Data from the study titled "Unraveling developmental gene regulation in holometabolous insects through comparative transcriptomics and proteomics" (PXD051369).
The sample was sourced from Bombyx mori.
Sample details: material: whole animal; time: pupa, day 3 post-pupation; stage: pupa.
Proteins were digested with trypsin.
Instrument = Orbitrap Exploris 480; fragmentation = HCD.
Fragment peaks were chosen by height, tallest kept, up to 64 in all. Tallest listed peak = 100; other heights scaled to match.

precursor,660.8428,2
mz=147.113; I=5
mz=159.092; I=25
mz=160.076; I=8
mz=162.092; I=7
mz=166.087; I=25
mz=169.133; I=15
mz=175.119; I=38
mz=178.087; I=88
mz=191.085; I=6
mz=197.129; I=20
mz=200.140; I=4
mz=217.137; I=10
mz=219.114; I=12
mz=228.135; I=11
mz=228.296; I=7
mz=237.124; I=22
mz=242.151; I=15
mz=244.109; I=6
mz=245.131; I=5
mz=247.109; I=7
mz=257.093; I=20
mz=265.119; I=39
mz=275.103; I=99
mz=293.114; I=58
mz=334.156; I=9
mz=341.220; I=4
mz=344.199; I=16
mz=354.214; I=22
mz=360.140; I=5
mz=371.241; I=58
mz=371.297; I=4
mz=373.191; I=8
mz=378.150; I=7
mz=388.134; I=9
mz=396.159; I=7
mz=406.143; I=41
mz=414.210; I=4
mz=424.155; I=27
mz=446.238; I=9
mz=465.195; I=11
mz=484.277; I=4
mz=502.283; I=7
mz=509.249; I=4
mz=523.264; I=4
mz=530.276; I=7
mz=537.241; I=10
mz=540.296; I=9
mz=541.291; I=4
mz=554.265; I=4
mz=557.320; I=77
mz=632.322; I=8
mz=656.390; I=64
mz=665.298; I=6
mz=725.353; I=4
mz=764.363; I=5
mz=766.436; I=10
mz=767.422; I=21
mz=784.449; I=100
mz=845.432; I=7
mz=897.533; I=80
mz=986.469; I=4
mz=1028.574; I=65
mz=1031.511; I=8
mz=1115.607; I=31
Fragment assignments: immonium W at 159.092; int. PV-CO at 169.133; y(1) at 175.119; a(1) at 178.087; int. PV at 197.129; int. QV-CO at 200.140; int. ML-CO at 217.137; int. QV at 228.135; int. LQ at 242.151; int. ML at 245.131; a(2) at 265.119; b(2)-H2O at 275.103; b(2) at 293.114; int. LQV at 341.220; y(3)-NH3 at 354.214; y(3) at 371.241; int. MLQ at 373.191; a(3) at 396.159; b(3)-H2O at 406.143; b(3) at 424.155; b(4) at 537.241; y(4)-NH3 at 540.296; y(4) at 557.320; y(5) at 656.390; b(5) at 665.298; b(6) at 764.363; y(6)-NH3 at 767.422; y(6) at 784.449; y(7) at 897.533; y(8) at 1028.574; y(9) at 1115.607
Match: (ac)-YSMLQVWPVR (confidence 90%)
Modifications: acetylation on the N-terminus
Calculated monoisotopic mass: 1319.6696 Da
Error: +1.1 ppm
Share of listed intensity explained: 80%
Cleavages seen: 8 of 9
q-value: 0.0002
Protein: H(+)-transporting two-sector ATPase (100037424, A1E9B3)
Location: 203-212
Taxon: Bombyx mori
Neutral mass: 1319.671 Da
Stretches of unproven order: P8-V9